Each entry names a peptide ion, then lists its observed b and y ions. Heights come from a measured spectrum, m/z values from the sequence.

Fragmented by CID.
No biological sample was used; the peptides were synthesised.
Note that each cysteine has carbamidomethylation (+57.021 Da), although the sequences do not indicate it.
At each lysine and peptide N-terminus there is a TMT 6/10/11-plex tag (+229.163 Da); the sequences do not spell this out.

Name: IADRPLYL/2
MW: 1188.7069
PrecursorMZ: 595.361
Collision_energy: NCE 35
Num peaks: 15
295.165 10 y2
343.254 26 b1
391.740 3 b5 2+
408.249 2 y3
414.291 7 b2
448.282 11 b6 2+
505.302 9 y4
529.318 100 b3
529.813 27 b7 2+
661.403 56 y5
685.419 12 b4
776.430 5 y6
847.467 32 y7
895.556 2 b6
1058.620 2 b7

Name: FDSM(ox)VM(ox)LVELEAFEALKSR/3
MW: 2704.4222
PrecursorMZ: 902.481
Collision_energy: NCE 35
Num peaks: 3
492.266 100 b2
575.843 100 y8 2+
1107.589 100 y17 2+

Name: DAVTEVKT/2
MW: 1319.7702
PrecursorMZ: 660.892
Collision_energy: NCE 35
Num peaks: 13
345.197 30 b1
416.234 26 b2
477.323 20 y2
515.303 31 b3
576.392 30 y3
601.363 100 b7 2+
616.350 11 b4
705.434 11 y4
745.393 30 b5
806.482 46 y5
844.461 19 b6
905.551 17 y6
976.588 28 y7

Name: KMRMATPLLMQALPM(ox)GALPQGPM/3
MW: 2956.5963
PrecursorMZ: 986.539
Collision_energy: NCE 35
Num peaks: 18
529.244 16 y5
589.351 1 b6 2+
642.328 2 y6
694.420 1 b8 2+
750.962 3 b9 2+
816.482 4 b10 2+
880.511 6 b11 2+
916.030 17 b12 2+
917.422 3 y9
972.572 22 b13 2+
1014.475 12 y10
1094.616 3 b15 2+
1127.559 3 y11
1158.645 16 b17 2+
1198.596 1 y12
1215.187 100 b18 2+
1327.743 9 b20 2+
1356.254 8 b21 2+

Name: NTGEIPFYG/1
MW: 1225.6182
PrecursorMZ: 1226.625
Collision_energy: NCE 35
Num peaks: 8
445.261 4 b2
483.224 2 y4
502.282 6 b3
631.325 77 b4
744.409 100 b5
841.462 3 b6
988.530 19 b7
1151.593 30 b8

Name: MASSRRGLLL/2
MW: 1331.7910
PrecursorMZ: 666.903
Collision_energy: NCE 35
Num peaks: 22
245.186 2 y2
358.270 3 y3
361.211 12 b1
381.710 4 b5 2+
415.292 2 y4
432.248 8 b2
451.283 6 y8 2+
459.761 15 b6 2+
486.801 3 y9 2+
488.271 13 b7 2+
519.280 10 b3
544.813 24 b8 2+
571.393 19 y5
601.355 100 b9 2+
606.312 5 b4
727.494 4 y6
762.413 12 b5
814.526 4 y7
901.558 5 y8
918.514 2 b6
972.595 6 y9
975.536 4 b7

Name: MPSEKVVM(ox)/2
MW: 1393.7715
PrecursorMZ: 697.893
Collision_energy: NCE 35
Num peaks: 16
265.122 1 y2
361.211 50 b1
458.263 1 b2
516.302 14 b5 2+
517.791 15 y7 2+
545.295 1 b3
565.836 35 b6 2+
615.370 100 b7 2+
674.338 10 b4
721.448 5 y4
850.491 1 y5
937.523 1 y6
1031.596 1 b5
1034.575 57 y7
1130.664 3 b6
1229.733 3 b7

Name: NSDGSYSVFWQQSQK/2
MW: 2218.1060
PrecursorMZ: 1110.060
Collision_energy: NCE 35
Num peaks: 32
344.213 5 b1
376.276 16 y1
431.245 7 b2
504.334 11 y2
546.272 100 b3
590.819 2 y7 2+
591.366 34 y3
603.294 8 b4
690.326 21 b5
719.425 26 y4
808.917 2 y11 2+
847.484 36 y5
853.389 27 b6
894.941 5 y13 2+
938.457 1 y14 2+
940.421 42 b7
1033.563 73 y6
1039.489 48 b8
1180.631 96 y7
1186.558 65 b9
1279.700 24 y8
1366.732 41 y9
1372.637 26 b10
1500.696 24 b11
1529.795 15 y10
1616.827 6 y11
1628.754 16 b12
1673.849 85 y12
1715.786 6 b13
1788.875 5 y13
1843.845 10 b14
1875.907 8 y14